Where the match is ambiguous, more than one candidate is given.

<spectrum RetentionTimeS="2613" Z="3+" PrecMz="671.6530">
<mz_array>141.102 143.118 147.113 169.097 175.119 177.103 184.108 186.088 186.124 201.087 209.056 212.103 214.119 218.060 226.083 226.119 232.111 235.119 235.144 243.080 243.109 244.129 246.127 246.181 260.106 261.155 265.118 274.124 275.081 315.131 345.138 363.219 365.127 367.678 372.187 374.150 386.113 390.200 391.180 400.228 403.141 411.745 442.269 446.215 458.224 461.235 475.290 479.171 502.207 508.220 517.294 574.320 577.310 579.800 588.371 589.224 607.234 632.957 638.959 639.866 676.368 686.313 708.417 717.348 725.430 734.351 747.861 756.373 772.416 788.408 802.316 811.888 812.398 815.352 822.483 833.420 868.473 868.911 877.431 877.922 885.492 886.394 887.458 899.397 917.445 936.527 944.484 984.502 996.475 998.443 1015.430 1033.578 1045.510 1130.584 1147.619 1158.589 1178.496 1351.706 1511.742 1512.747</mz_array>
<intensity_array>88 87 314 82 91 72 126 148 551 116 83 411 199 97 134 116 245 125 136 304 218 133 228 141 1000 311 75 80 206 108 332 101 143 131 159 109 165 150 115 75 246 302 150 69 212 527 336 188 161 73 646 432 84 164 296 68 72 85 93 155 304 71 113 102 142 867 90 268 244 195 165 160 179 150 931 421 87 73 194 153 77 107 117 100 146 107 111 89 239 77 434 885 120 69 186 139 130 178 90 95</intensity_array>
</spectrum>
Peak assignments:
y1 +K 147.113
y2 +V 246.181
y4 +TQ 475.290
y5 +L 588.371
y6 +H 725.430
y6++ 363.219
y7 +P 822.483
y7++ 411.745
y8 +N 936.527
y9 +P 1033.578
y9++ 517.294
y10 +N 1147.619
y10++ 574.320
y12 +GF 1351.706
y13 +C[+57.0215] 1511.742
y13++ 756.373
y15++ +NQ 877.431
b2 +VC[+57.0215] 260.106
b3 +N 374.150
b4 +Q 502.207
y13-NH3++ 747.861
y14-NH3++ 811.888
y15-NH3++ 868.911
a2 232.111
int. C[+57.0215]GF 365.127
int. C[+57.0215]NQ 403.141
int. LTQV 442.269
int. PNPH 446.215
int. C[+57.0215]GFN 479.171
int. PHLTQ 577.310
y13 13C 1512.747
Sequence: VC[+57.0215]NQC[+57.0215]GFNPNPHLTQVK
Match confidence: very high, 99%
Modified residues: carbamidomethylation on C2 and carbamidomethylation on C5
Explained intensity: 41%
Bonds covered: 13 of 16
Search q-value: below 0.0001
Source protein: Protein bassoon (Bsn, O88737)
Taxon: Mus musculus
Observed mass: 2011.937 Da
Order not shown by the fragments: V1-C2, G6-F7, T14-Q15
Probable second peptide in the scan: NVDKNDEAEYVC[+57.0215]IAENK, 3+, precursor 670.98. Ions: b2 214.119, y2 261.155, y3 390.200, y4 461.235, b6 686.313, y6 734.351, b7 815.352, y7 833.420, b8 886.394, y8 996.475, b9 1015.430, b10 1178.496

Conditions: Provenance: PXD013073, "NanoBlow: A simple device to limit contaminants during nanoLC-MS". The sample derives from Mus musculus. Sample details: material: brain tryptic digest; dose: 100 ng peptide injected. The proteins had been digested by trypsin. MS/MS on Q Exactive, fragmentation by HCD.